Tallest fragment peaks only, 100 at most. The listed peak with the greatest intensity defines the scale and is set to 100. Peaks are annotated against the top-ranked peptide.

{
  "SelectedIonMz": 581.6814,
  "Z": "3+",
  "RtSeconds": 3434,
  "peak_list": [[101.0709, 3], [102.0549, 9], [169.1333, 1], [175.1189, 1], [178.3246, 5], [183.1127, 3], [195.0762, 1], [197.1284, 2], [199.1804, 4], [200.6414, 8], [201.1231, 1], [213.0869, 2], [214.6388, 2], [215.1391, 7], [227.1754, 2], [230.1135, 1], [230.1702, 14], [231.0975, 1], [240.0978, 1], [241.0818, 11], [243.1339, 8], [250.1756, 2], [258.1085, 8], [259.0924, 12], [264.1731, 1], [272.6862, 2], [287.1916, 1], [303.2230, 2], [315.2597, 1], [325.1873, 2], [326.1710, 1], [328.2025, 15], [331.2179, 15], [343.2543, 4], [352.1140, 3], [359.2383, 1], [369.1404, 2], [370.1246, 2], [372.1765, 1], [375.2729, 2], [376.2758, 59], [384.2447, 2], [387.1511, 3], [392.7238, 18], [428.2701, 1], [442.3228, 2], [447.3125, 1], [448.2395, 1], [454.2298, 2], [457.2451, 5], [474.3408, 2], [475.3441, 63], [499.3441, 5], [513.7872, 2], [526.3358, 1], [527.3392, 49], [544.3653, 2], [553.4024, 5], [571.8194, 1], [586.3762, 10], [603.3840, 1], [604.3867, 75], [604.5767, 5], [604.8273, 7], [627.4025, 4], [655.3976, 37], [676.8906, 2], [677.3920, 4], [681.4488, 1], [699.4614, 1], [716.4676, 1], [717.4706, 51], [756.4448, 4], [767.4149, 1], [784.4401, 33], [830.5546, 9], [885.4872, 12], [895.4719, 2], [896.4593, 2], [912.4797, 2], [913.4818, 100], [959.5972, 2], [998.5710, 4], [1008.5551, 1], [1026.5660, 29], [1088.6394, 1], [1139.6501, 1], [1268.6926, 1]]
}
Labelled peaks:
- y1, 376.2758
- y2, 475.3441
- y3, 604.3867
- y4, 717.4706
- y4^2+, 359.2383
- y5, 830.5546
- y6, 959.5972
- y7, 1088.6394
- b1, 331.2179
- b2, 428.2701
- b3, 527.3392
- b4, 655.3976
- b5, 784.4401
- b6, 913.4818
- b7, 1026.5660
- b8, 1139.6501
- b9, 1268.6926
- y3-H2O, 586.3762
- y4-H2O, 699.4614
- b5-NH3, 767.4149
- b6-H2O, 895.4719
- b6-NH3, 896.4593
- b7-H2O, 1008.5551
- a1, 303.2230
- a3, 499.3441
- a4, 627.4025
- a5, 756.4448
- a6, 885.4872
- a7, 998.5710
- internal PV-CO, 169.1333
- internal PV, 197.1284
- internal II-CO, 199.1804
- internal EI-CO, 215.1391
- internal II, 227.1754
- internal QE-CO, 230.1135
- internal EE-CO, 231.0975
- internal QE-H2O, 240.0978
- internal EE-H2O, 241.0818
- internal EI, 243.1339
- internal QE, 258.1085
- internal EE, 259.0924
- internal PVQ, 325.1873
- internal QEE-H2O, 369.1404
- internal EEI, 372.1765
- internal QEE, 387.1511
- internal PVQE, 454.2298
- imm(Q), 101.0709
- imm(E), 102.0549
- cleaved tag, 230.1702
Possible identities:
- [+229.1629]-TPVQEEIIEVK[+229.1629], confident
Mods: a TMT 6/10/11-plex tag on the N-terminus and a TMT 6/10/11-plex tag on K11
Molecular formula: C73[13C]8H137N15[15N]2O24
Share of listed intensity explained: 84%
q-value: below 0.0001
Protein's organism: Mus musculus
Stretches of unproven order: none

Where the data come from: Taxonomy: Mus musculus. Recorded for this sample: strain: C57BL/6J; material: quadriceps muscle; extract: TiO2 phosphopeptide enrichment (acetyl-lysine flow-through); sex: male; mixed groups: young, aged, aged + Corylin, pooled reference. Cleavage enzyme: trypsin. Tandem mass spectra were obtained on Orbitrap Fusion Lumos.